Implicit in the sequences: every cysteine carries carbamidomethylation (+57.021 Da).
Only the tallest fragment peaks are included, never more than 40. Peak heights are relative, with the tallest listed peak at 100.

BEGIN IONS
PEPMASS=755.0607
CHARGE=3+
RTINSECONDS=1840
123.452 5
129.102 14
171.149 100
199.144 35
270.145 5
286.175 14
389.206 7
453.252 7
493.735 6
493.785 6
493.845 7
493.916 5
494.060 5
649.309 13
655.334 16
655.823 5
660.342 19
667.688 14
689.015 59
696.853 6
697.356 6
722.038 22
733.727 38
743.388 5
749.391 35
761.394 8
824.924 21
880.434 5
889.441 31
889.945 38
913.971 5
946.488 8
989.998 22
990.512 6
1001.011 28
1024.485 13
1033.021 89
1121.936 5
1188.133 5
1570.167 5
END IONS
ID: VVSSIEQKTEGAEKKQQM[+15.9949]AR (fairly high)
PTMs: oxidation on M18
Formula: C93H163N29O34S
Calculated mass: 2262.1638 Da
Precursor mass error: -1.6 ppm
Explained intensity: 72%
Protein: 14-3-3 protein zeta/delta (YWHAZ, P63104)
Residues: 61-80
Observed mass: 2262.160 Da
Stretches of unproven order: S4-I5, T9-E13, Q16-R20
Assignments: a2 at 171.15, b2 at 199.14, b3 at 286.18, y6^2 at 389.21, y7^2 at 453.25, y5 at 649.31, y18^3 at 689.02, y12^2 at 696.85, y12^2 M+1 at 697.36, y19^3 at 722.04, precursor-CH4SO^3 at 733.73, b7 at 743.39, precursor-NH3^3 at 749.39, y14^2 at 824.92, y15-H2O^2 at 880.43, y15^2 at 889.44, y15^2 M+1 at 889.95, y18^2 at 1033.02

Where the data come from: Sample source (organism): Homo sapiens. Sample conditions: clinical group: acute myeloid leukemia; method: Q Exactive LC-MS/MS. For digestion, trypsin was used. The data were collected using HCD fragmentation.